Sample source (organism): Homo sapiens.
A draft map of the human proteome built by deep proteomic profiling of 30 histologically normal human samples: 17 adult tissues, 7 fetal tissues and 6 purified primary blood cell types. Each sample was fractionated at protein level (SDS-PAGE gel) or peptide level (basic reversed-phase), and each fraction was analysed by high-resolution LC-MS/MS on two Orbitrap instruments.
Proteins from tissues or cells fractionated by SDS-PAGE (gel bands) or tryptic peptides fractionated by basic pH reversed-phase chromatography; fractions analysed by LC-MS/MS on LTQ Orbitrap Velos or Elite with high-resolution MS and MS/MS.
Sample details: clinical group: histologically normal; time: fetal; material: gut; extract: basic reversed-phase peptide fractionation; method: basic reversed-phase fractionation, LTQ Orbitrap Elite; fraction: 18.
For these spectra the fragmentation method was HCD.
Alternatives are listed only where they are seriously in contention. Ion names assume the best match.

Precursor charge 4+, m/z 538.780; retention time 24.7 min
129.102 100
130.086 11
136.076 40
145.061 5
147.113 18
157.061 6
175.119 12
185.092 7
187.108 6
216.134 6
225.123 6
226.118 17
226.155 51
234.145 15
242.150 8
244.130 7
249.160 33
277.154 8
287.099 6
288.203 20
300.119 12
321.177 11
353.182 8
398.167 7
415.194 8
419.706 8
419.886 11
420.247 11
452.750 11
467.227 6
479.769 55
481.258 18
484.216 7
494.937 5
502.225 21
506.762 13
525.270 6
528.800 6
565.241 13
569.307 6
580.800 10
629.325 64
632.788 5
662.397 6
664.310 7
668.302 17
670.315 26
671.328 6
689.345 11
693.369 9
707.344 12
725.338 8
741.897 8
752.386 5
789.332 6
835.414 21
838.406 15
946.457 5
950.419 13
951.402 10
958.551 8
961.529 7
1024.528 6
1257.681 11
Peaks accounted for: 147.113 is y1, 234.145 is y2, 321.177 is y3, 420.247 is y4, 689.345 is y7, 479.769 is y9(2+), 580.800 is y11(2+), 629.325 is y12(2+), 419.886 is y12(3+), 693.369 is y13(2+), 741.897 is y14(2+), 494.937 is y14(3+), 287.099 is b3, 415.194 is b4, 502.225 is b5, 670.315 is b7, 129.102 is y1-18, 130.086 is y1-17, 216.134 is y2-18, 398.167 is b4-17, 484.216 is b5-18, 145.061 is a2, 300.119 is PSD internal, 353.182 is SPAP internal, 525.270 is PKPSD internal, 569.307 is PSDLR internal
ID: DGNKSPAPKPSDLRPGDVSSK - near certain
Modifications: none
Formula: C90H150N28O33
Calculated monoisotopic mass: 2151.0920 Da
Matched intensity: 50%
Bonds covered: 13 of 20
Protein: Caldesmon (CALD1, Q05682)
Location: 755-775
Taxon: Homo sapiens
Observed mass: 2151.091 Da
Order not fixed by the main ion series: D1-N3, P6-A7, S11-D12, L13-R14, P15-D17